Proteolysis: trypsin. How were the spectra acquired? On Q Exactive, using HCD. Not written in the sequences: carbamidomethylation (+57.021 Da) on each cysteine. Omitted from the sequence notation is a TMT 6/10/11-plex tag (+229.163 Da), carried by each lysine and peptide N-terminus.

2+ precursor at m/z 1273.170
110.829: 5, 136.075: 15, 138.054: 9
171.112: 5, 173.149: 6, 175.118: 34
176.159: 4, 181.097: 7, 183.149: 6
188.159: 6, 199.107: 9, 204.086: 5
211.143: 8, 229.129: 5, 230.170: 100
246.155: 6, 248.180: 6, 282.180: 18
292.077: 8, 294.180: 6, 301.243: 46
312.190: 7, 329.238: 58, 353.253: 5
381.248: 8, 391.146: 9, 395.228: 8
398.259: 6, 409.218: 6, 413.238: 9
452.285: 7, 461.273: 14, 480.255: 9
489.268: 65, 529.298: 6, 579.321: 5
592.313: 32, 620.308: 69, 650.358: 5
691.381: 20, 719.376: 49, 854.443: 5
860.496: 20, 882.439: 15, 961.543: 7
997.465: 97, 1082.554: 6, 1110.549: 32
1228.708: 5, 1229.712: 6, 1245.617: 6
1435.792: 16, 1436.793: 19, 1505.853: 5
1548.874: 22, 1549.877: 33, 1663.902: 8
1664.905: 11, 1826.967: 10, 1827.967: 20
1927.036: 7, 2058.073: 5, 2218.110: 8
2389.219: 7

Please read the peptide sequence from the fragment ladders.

The 2+ precursor at m/z 1273.170 corresponds to a neutral mass of 2544.325 Da.

The y-ion series, read from the C-terminus, with a start of 19.018 (water plus a proton):
y1 175.118: +156.100 = R
y2 246.155: +71.037 = A
y3 409.218: +163.063 = Y
y4 480.255: +71.037 = A
y5 579.321: +99.066 = V
y6 650.358: +71.037 = A
y8 860.496: +210.138 = maybe L/I + P; order not shown
y9 961.543: +101.047 = T
y? 1435.792: +474.249 = a gap, not read here
y? 1548.874: +113.082 = L/I
y? 1663.902: +115.028 = D
y? 1826.967: +163.065 = Y
End of the y ladder to MH+: 718.37 = a gap, not read here

The b-ion series, read from the N-terminus, with a start of 1.007 (one proton):
b1 329.238: +328.231 = V with the terminal +229.16
b2 489.268: +160.030 = C(+57.02)
b3 620.308: +131.040 = M
b4 719.376: +99.068 = V
b5 882.439: +163.063 = Y
b6 997.465: +115.026 = D
b7 1110.549: +113.084 = L/I

So far the sequence reads VCMVYDL[gap 474.249]T[gap 210.138]AVAYAR, with masses in place of the unread parts. Each L may be isoleucine.

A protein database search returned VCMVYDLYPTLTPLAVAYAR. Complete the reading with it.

The gap of 474.249 is YPTL, calculated 474.248.
The gap of 210.138 is PL, calculated 210.137.
The whole peptide comes to 2544.332 Da, against 2544.325 measured.

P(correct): 99%
What each peak is: y1+ 175.118, y2+ 246.155, y3+ 409.218, y4+ 480.255, y5+ 579.321, y6+ 650.358, y8+ 860.496, y9+ 961.543, y13+ 1435.792, y14+ 1548.874, y15+ 1663.902, y16+ 1826.967, b1+ 329.238, b2+ 489.268, b3+ 620.308, b4+ 719.376, b5+ 882.439, b6+ 997.465, b7+ 1110.549, y2-NH3+ 229.129, a1+ 301.243, a2+ 461.273, a3+ 592.313, a4+ 691.381, a5+ 854.443, a7+ 1082.554, int AV 171.112, int PT-H2O 181.097, int PL-CO 183.149, int PT 199.107, int PL 211.143, int PLA 282.180, int CM 292.077, int PTL-H2O 294.180, int PTL 312.190, int PLAV 381.248, int CMV 391.146, int PTLT 413.238, int PLAVA 452.285, immonium Y 136.075, tag ion 230.170, y13+ isotope 1436.793, y14+ isotope 1549.877, y15+ isotope 1664.905, y16+ isotope 1827.967